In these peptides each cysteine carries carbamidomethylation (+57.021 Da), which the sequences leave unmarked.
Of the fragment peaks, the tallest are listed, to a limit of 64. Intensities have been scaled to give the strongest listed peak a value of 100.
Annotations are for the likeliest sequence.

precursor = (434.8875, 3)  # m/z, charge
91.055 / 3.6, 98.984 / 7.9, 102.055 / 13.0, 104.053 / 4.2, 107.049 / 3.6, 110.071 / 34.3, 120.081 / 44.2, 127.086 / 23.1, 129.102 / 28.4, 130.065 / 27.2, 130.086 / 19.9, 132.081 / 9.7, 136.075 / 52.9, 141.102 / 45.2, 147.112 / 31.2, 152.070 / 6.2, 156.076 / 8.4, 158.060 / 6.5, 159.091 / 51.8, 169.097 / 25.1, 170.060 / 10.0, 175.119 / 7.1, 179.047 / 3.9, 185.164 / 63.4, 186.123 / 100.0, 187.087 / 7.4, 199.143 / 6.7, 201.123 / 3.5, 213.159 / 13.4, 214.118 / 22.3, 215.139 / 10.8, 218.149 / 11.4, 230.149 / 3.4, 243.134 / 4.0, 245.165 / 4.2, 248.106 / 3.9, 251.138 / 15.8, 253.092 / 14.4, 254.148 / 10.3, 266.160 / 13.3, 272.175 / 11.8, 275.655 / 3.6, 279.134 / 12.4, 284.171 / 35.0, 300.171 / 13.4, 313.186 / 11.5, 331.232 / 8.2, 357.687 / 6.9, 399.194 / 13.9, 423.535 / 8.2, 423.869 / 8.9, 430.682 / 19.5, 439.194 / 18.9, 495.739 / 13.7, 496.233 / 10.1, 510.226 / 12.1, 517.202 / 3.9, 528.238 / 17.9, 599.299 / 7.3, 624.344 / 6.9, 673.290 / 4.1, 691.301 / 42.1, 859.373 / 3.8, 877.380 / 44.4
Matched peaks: y1 +K at 147.112, y2 +H at 284.171, y3 +D at 399.194, y4 +E at 528.238, y5 +Y at 691.301, y6 +W at 877.380, y6++ at 439.194, y7++ +I at 495.739, b2 +NV at 214.118, b3 +V at 313.186, y1-H2O at 129.102, y1-NH3 at 130.086, y2-H2O at 266.160, y4-H2O at 510.226, y5-H2O at 673.290, y6-H2O at 859.373, y6-NH3++ at 430.682, a2 at 186.123, VI-CO internal at 185.164, VV internal at 199.143, VI internal at 213.159, DH internal at 253.092, IW-CO internal at 272.175, IW internal at 300.171, imm. E at 102.055, imm. H at 110.071, imm. Y at 136.075, imm. W at 159.091
Top hit: NVVIWYEDHK, almost certain, 99%
Molecular formula: C61H87N15O17
Mass error: +0.2 ppm
Cleavages seen: 8 of 9
Species: Homo sapiens
Order not shown by the fragments: N1-V2

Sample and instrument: Organism: Homo sapiens. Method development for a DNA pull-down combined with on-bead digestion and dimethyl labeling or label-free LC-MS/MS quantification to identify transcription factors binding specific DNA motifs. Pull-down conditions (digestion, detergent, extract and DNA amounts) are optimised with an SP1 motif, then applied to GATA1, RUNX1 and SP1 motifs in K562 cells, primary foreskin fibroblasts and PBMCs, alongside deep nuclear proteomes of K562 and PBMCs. Sample conditions: strain: K562; treatment: none (nuclear proteome); extract: nuclear extract, FASP digest; method: label-free, SAX fractionation; fraction: SAX pH 6. Proteins were subjected to digestion with trypsin. The method of fragmentation was HCD.